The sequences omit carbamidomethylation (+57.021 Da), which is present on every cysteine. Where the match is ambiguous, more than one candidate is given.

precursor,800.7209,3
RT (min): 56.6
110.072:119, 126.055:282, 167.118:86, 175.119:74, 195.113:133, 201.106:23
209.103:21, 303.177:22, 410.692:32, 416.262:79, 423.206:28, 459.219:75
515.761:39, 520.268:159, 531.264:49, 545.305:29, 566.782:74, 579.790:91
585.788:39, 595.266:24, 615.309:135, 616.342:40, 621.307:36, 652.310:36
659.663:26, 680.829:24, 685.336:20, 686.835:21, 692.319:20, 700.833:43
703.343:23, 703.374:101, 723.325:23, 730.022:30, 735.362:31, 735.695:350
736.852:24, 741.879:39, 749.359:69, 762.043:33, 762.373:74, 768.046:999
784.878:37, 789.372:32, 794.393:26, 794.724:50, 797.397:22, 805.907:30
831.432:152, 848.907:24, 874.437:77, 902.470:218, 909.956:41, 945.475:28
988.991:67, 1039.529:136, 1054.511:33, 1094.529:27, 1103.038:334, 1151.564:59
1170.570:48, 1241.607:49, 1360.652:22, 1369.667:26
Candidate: PPPMSAAHQLQAMHAQSAELQR isolated at M+1
Confidence in the match: high, 90%
Calculated mass: 2398.1634 Da | Source protein: Arginine-glutamic acid dipeptide repeats protein (RERE, Q9P2R6) | Protein positions: 1508-1529 | Order not shown by the fragments: none
Labelled peaks:
110.072:119 imm H, 126.055:282 none, 167.118:86 a2, 175.119:74 y1, 195.113:133 b2, 201.106:23 none
209.103:21 internal AH, 303.177:22 y2, 410.692:32 none, 416.262:79 y3, 423.206:28 b4, 459.219:75 b9²⁺
515.761:39 b10²⁺, 520.268:159 y9²⁺, 531.264:49 none, 545.305:29 y4, 566.782:74 none, 579.790:91 b11²⁺
585.788:39 y10²⁺, 595.266:24 internal PMSAAH, 615.309:135 b12²⁺, 616.342:40 y5, 621.307:36 y11²⁺, 652.310:36 b7
659.663:26 none, 680.829:24 b13²⁺, 685.336:20 y12²⁺, 686.835:21 none, 692.319:20 none, 700.833:43 none
703.343:23 y19³⁺, 703.374:101 y6, 723.325:23 none, 730.022:30 none, 735.362:31 none, 735.695:350 y20³⁺
736.852:24 none, 741.879:39 y13²⁺, 749.359:69 b14²⁺, 762.043:33 none, 762.373:74 none, 768.046:999 y21³⁺
784.878:37 b15²⁺, 789.372:32 b8, 794.393:26 prec-H2O³⁺, 794.724:50 prec-NH3³⁺, 797.397:22 y14-NH3²⁺, 805.907:30 y14²⁺
831.432:152 y7, 848.907:24 b16²⁺, 874.437:77 y15²⁺, 902.470:218 y8, 909.956:41 y16²⁺, 945.475:28 y17²⁺
988.991:67 y18²⁺, 1039.529:136 y9, 1054.511:33 y19²⁺, 1094.529:27 y20-NH3²⁺, 1103.038:334 y20²⁺, 1151.564:59 y21²⁺
1170.570:48 y10, 1241.607:49 y11, 1360.652:22 b13, 1369.667:26 y12

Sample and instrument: organism=Homo sapiens. Sample conditions: strain: U2OS; material: cells; method: Q Exactive HF; fraction: F2. Fragmentation: HCD.